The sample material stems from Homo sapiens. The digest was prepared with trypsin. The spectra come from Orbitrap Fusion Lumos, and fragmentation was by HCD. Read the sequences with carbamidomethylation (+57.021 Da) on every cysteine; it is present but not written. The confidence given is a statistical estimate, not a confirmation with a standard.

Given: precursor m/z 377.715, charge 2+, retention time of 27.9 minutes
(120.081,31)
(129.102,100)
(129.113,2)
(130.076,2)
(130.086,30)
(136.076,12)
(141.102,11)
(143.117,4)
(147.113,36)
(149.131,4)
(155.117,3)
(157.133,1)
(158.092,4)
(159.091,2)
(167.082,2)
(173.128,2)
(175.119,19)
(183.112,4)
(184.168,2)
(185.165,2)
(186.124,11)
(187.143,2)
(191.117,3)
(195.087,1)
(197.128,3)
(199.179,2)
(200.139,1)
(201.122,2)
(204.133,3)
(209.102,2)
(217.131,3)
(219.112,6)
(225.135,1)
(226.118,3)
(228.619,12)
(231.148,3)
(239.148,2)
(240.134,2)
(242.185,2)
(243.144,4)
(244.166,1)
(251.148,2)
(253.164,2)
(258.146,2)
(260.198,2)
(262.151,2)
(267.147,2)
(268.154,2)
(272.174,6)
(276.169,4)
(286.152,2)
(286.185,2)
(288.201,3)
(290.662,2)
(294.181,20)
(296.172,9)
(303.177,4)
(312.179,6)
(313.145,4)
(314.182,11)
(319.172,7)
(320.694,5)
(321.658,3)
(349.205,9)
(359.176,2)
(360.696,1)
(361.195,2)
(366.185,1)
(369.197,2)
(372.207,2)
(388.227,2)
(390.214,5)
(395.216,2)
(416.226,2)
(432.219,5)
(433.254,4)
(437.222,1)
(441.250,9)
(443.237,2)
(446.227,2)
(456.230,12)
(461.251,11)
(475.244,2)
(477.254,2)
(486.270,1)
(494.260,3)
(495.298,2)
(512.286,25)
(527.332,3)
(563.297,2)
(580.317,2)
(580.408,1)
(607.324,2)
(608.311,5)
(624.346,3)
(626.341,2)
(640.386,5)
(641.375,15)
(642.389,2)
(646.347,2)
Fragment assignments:
- 129.10: y1-H2O
- 147.11: y1
- 120.08: immonium F
- 130.09: y1-NH3
- 512.29: y4
- 294.18: y2
- 461.25: b5
- 314.18: b4
- 349.21: y6²⁺
- 441.25: y3
- 296.17: b4-H2O
- 312.18: y5-NH3²⁺
- 320.69: y5²⁺
- 640.39: y5
- 243.14: b3
- 433.25: a5
- 276.17: y2-H2O
- 226.12: b3-NH3
- 443.24: b5-H2O
- 286.19: a4
- 225.14: b3-H2O
Sequence: GGKAFFK (almost certain)
Molecular formula: C37H55N9O8
Bond coverage: 6 of 6
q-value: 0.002